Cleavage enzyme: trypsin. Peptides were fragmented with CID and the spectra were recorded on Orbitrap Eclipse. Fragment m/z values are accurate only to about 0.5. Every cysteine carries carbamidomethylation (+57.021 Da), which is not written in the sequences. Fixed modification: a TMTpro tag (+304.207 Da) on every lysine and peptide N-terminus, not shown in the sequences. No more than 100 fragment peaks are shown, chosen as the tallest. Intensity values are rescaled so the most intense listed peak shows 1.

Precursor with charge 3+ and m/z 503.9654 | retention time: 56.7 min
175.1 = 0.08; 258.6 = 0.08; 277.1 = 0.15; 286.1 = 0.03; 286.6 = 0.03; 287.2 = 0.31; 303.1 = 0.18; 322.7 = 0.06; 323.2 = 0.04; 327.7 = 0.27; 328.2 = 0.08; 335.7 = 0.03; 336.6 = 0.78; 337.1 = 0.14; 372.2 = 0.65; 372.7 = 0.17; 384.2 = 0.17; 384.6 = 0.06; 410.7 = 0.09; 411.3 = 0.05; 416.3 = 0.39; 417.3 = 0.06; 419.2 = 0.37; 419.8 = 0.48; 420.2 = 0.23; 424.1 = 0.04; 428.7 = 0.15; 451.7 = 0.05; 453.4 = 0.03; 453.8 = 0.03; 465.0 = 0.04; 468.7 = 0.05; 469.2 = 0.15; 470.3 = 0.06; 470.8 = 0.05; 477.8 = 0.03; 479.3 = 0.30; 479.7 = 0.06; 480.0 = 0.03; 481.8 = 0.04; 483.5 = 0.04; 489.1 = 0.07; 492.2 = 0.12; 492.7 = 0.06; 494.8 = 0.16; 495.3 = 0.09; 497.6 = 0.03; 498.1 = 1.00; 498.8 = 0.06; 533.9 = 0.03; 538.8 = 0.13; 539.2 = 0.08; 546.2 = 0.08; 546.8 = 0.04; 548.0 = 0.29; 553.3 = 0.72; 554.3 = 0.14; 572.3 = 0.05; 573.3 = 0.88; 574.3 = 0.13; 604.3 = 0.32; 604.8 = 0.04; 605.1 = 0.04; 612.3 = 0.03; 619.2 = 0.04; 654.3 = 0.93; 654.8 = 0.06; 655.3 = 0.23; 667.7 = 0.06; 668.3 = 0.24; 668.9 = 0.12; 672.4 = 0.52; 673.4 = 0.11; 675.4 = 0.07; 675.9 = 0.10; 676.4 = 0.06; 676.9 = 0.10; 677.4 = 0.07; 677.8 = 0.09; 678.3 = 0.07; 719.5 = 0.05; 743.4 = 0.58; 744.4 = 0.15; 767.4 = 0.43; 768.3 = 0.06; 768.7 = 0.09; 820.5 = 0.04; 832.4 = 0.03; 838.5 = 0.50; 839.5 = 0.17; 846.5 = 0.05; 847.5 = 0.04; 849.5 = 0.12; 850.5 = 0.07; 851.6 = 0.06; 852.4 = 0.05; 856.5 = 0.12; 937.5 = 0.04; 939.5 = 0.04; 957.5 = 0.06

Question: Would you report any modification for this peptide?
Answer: No, there is none to report.

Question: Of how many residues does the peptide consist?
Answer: The peptide is 11 residues long.

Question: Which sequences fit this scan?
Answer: NPGVALTHLQR, very high

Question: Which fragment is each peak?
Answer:
y1 175.1
y2 303.1
y3 416.3
y4 553.3
y5 654.3
y5²⁺ 327.7
y6 767.4
y6²⁺ 384.2
y7 838.5
y7²⁺ 419.8
y8 937.5
y8²⁺ 469.2
y10²⁺ 546.2
b1 419.2
b3 573.3
b4 672.4
b5 743.4
b5²⁺ 372.2
b6 856.5
b6²⁺ 428.7
b7 957.5
b7²⁺ 479.3
b8²⁺ 548.0
b9²⁺ 604.3
b10²⁺ 668.3
y2-NH3 286.1
y7-H2O²⁺ 410.7
b7-H2O 939.5
b8-H2O²⁺ 538.8
y3 iso1 417.3
y4 iso1 554.3
b3 iso1 574.3
b4 iso1 673.4
b5 iso1 744.4
y6 iso1 768.3
y7 iso1 839.5

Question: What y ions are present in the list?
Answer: y1, y2, y3, y4, y5, y6, y7, y8 and y10.

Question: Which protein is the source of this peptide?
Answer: Putative small membrane protein (KY5_3726, A0A291QB96), residues 88 to 98.